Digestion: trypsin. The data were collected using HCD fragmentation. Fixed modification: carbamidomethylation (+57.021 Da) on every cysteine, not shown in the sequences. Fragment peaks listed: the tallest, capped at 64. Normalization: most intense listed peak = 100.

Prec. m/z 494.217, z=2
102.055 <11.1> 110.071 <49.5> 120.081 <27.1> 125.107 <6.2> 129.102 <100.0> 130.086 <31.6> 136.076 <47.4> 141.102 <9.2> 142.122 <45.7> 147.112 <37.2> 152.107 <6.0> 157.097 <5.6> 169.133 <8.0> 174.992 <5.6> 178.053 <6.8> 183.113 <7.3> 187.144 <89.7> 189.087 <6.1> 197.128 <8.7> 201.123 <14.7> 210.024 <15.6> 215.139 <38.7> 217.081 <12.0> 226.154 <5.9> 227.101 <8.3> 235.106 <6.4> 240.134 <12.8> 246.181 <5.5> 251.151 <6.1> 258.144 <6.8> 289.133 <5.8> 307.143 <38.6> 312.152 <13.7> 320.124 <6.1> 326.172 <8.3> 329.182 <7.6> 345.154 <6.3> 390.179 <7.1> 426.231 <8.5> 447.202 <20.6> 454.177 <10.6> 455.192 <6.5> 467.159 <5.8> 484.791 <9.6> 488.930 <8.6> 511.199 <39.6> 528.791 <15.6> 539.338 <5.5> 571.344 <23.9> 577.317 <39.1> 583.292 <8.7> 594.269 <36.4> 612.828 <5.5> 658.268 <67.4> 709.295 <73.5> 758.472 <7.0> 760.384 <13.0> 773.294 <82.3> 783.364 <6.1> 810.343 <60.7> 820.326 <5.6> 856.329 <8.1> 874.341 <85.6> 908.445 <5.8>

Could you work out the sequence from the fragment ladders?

For the precursor at m/z 494.217 in charge state 2+, the neutral mass is 986.419 Da.

For the y series, read from the C-terminus and start from water plus a proton (19.018):
y1 147.112: +128.094 = K
y2 307.143: +160.031 = C(+57.02)
y3 454.177: +147.034 = M(+15.99)
y4 511.199: +57.022 = G
y5 658.268: +147.069 = F
y6 773.294: +115.026 = D
y7 874.341: +101.047 = T
From: last y ion; to: whole peptide (MH+); difference: 113.09 = L/I

Spectrum assigned to ITDFGM(+15.99)CK (calc. 986.420 Da). Telling L from I takes more than these masses.

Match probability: 0.99
Peak assignments:
129.10,y1-18
187.14,a2
874.34,y7
773.29,y6
709.30,y6-64
658.27,y5
810.34,y7-64
511.20,y4
215.14,b2
307.14,y2
147.11,y1
594.27,y5-64
130.09,y1-17
120.08,immonium F
447.20,y4-64
312.15,b3-18
217.08,TD internal
454.18,y3
197.13,b2-18
856.33,y7-18
390.18,y3-64
320.12,DFG internal
189.09,TD-28 internal
289.13,y2-18
467.16,DFGM(+15.99) internal